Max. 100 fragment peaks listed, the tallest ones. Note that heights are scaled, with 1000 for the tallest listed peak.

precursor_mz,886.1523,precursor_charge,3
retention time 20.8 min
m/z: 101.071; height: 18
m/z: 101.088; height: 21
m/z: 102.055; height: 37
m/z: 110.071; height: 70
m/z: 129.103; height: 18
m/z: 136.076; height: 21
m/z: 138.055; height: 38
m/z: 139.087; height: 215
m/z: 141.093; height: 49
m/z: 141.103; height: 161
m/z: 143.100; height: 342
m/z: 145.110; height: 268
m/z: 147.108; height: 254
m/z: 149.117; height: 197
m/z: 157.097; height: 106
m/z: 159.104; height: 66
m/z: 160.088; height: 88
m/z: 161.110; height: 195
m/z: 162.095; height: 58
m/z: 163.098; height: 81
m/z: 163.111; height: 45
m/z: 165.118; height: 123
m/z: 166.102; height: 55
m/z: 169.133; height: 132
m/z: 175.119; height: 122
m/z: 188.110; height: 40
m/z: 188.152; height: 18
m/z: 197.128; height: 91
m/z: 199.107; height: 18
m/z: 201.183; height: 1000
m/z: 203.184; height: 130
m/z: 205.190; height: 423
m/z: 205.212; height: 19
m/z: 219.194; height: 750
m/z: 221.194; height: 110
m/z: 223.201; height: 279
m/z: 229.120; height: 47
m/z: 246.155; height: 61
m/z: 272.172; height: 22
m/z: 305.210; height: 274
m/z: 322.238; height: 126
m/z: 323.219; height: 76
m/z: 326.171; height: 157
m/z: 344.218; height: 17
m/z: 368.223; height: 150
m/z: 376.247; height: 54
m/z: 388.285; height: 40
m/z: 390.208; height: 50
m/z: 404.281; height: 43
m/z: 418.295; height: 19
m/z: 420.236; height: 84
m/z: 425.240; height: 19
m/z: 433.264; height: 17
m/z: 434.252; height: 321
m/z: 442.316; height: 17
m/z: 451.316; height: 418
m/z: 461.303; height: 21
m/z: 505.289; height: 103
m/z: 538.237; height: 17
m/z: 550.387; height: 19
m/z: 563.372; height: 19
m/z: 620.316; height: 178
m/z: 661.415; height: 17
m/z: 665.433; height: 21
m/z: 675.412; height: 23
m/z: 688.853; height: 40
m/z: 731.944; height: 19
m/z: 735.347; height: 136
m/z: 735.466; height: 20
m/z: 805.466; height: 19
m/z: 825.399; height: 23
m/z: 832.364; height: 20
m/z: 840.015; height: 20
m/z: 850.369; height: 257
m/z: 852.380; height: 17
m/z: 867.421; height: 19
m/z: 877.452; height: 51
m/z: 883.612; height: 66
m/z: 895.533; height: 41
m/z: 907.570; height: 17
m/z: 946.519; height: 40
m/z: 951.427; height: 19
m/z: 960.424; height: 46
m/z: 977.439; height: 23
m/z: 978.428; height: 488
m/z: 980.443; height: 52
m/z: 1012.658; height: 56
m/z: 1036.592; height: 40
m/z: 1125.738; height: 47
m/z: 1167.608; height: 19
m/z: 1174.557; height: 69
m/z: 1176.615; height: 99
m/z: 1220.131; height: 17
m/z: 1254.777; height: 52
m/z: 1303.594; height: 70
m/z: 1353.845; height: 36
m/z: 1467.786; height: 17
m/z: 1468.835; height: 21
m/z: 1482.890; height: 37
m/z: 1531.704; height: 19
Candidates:
#1 (itraq8)-EADDDQPVEVELEK(itraq8)K(itraq8) 0.99
Mods: an iTRAQ 8-plex tag on the N-terminus, an iTRAQ 8-plex tag on K14 and an iTRAQ 8-plex tag on K15 | Matched intensity: 30% | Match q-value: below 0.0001 | Measured neutral mass: 2655.435 Da
Peak assignments: [(101.07, "imm. Q"), (102.06, "imm. E"), (305.21, "intact tag"), (326.17, "int. PVE"), (425.24, "int. PVEV"), (434.25, "b1"), (442.32, "y2^2"), (451.32, "y1"), (505.29, "b2"), (563.37, "y4^2"), (620.32, "b3"), (735.35, "b4"), (832.36, "b5-H2O"), (840.02, "y9^2"), (850.37, "b5"), (883.61, "y2"), (895.53, "y10-NH3^2"), (960.42, "b6-H2O"), (978.43, "b6"), (1012.66, "y3"), (1125.74, "y4"), (1174.56, "b8"), (1254.78, "y5"), (1303.59, "b9"), (1353.85, "y6"), (1482.89, "y7"), (1531.70, "b11")]

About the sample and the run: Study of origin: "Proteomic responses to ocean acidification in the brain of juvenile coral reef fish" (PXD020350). The sample was taken from Acanthochromis polyacanthus. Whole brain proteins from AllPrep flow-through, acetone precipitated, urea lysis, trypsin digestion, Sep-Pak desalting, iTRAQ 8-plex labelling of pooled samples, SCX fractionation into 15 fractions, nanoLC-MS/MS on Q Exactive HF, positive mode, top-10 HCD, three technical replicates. Recorded for this sample: material: whole brain; time: juvenile, 5 weeks old; extract: protein, tryptic peptides, SCX fractionated; mixed channels: control and elevated CO2 (short-term, long-term, inter-generational) for sensitive and tolerant parental phenotypes. Digest: trypsin. Run on Q Exactive HF.